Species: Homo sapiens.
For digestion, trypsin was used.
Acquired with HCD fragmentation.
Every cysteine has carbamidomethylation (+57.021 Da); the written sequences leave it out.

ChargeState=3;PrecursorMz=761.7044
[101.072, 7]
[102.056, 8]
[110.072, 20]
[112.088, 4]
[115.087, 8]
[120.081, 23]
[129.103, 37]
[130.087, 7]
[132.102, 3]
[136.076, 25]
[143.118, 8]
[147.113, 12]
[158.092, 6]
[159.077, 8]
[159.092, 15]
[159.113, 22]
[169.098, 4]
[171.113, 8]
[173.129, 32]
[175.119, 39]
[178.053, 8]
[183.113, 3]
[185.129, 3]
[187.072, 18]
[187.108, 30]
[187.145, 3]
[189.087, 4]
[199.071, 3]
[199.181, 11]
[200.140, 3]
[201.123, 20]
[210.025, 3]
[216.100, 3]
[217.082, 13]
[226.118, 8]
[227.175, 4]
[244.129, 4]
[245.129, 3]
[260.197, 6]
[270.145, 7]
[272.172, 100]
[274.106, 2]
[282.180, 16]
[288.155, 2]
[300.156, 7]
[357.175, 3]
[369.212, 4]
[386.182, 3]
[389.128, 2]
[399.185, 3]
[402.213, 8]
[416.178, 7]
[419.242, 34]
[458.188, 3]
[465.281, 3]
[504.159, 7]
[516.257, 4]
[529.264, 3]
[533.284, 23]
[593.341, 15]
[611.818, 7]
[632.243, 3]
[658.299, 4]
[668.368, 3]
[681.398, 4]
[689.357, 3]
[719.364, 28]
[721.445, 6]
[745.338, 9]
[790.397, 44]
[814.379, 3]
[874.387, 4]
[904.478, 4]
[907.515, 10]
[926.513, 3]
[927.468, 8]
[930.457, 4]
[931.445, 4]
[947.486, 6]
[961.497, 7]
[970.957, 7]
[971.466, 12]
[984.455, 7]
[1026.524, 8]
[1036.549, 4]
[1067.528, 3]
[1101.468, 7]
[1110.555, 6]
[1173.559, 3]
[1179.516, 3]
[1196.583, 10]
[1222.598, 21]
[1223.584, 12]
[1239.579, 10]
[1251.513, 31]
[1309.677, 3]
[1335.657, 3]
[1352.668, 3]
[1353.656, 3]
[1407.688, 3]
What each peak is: y1 at 175.12, y3 at 419.24, y4 at 533.28, y5 at 719.36, y6 at 790.40, y7 at 947.49, y8 at 1110.56, y9 at 1239.58, y10 at 1352.67, b2 at 187.11, b5 at 516.26, b9 at 931.45, b11 at 1173.56, y1-NH3 at 158.09, y3-NH3 at 402.21, y7-NH3 at 930.46, y10-NH3 at 1335.66, b2-H2O at 169.10, b3-H2O at 282.18, b4-H2O at 369.21, b10-H2O at 1026.52, a2 at 159.11, internal SIS-H2O at 270.15, internal SEG at 274.11, internal SIS at 288.16, internal SEGD at 389.13, internal GDDK at 416.18, immonium E at 102.06, immonium R-NH3 at 112.09, immonium F at 120.08, immonium Y at 136.08, immonium W at 159.09
Hits:
- VSISEGDDKIEYR[+0.9840]AWNPFR (prob. 99%)
Modified residues: citrullination on R13
Elemental formula: C102H151N27O33
Source protein: rRNA 2'-O-methyltransferase fibrillarin (FBL, P22087)
Organism: Homo sapiens
Precursor neutral mass: 2282.091 Da
Residues whose order the peaks leave open: V1-S2, I3-E5, G6-K9, P17-F18